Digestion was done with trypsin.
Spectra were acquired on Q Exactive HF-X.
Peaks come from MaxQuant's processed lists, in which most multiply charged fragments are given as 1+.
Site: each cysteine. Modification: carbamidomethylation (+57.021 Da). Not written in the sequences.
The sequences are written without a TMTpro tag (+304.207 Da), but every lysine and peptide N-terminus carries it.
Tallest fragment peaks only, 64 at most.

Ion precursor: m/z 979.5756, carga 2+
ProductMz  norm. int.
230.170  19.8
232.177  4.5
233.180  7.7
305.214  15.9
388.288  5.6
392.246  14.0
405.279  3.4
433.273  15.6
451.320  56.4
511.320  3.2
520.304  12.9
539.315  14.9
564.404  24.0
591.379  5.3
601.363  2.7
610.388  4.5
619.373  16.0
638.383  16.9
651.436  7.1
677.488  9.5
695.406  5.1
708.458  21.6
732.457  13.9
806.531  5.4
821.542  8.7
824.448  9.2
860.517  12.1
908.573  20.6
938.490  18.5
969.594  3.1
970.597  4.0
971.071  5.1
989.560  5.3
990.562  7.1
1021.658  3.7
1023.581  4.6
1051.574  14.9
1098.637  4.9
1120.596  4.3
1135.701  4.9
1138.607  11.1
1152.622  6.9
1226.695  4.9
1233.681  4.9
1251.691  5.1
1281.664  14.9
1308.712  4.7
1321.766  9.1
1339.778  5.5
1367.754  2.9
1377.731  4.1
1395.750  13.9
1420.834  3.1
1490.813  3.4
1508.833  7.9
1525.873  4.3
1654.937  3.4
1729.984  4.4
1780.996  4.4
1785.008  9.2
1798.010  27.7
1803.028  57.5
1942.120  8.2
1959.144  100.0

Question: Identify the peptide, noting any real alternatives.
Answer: QSVLQEYEILK
Certainty: 0.99

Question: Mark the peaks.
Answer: 451.32 y1 | 564.40 y2 | 677.49 y3 | 806.53 y4 | 969.59 y5 | 1098.64 y6 | 1226.70 y7 | 1339.78 y8 | 1525.87 y10 | 433.27 b1 | 520.30 b2 | 619.37 b3 | 732.46 b4 | 860.52 b5 | 989.56 b6 | 1152.62 b7 | 1281.66 b8 | 1321.77 y8-H2O | 1420.83 y9-H2O | 601.36 b3-H2O | 1377.73 b9-NH3 | 1490.81 b10-NH3 | 405.28 a1 | 591.38 a3 | 971.07 precursor-NH3++ | 305.21 tag ion

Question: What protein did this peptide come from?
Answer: non-specific serine/threonine protein kinase (SPEG, A0A9F5IYB1), residues 3195 to 3205.